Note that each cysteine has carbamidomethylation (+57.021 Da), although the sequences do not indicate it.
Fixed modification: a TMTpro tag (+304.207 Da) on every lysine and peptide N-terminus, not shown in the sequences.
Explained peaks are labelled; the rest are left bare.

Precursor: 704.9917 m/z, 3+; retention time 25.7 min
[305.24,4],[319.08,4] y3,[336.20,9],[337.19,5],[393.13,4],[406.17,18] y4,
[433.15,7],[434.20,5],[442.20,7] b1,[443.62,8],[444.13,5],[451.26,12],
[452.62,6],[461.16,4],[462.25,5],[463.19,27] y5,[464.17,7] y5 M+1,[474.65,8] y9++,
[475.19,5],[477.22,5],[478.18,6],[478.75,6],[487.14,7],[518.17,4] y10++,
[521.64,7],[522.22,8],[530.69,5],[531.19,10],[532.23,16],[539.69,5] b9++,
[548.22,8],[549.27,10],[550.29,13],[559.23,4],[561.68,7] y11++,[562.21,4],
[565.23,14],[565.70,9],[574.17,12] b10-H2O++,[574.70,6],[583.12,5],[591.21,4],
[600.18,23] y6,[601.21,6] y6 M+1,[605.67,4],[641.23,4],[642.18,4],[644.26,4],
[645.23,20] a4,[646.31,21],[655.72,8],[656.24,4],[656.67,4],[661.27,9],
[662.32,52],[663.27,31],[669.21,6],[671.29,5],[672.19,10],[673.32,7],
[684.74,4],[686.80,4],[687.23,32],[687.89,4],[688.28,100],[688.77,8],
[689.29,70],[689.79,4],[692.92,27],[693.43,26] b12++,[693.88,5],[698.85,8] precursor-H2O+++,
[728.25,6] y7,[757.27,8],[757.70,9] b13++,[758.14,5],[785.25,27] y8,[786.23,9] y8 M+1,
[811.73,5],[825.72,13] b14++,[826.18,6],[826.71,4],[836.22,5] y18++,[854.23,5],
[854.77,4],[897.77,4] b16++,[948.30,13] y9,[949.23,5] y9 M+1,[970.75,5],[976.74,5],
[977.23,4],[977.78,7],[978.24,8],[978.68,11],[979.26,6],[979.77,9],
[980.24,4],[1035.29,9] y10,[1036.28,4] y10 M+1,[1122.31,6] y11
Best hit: HGSSSGSSSSYGQHGSGSR
Certainty: 0.99
Mods: only the fixed ones
Formula: C77[13C]7H130N28[15N]2O34
Theoretical neutral mass: 2111.9541 Da
Explained intensity: 28%
Bond coverage: 10 of 18
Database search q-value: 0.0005
Taxon: Homo sapiens
Stretches of unproven order: G2-S8, G17-R19

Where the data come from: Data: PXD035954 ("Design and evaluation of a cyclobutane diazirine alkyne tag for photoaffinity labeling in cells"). The specimen is from Homo sapiens. The sample was digested using trypsin. Acquisition details: instrument Orbitrap Fusion Lumos, fragmentation CID. Expect fragment mass errors of up to 0.5 m/z.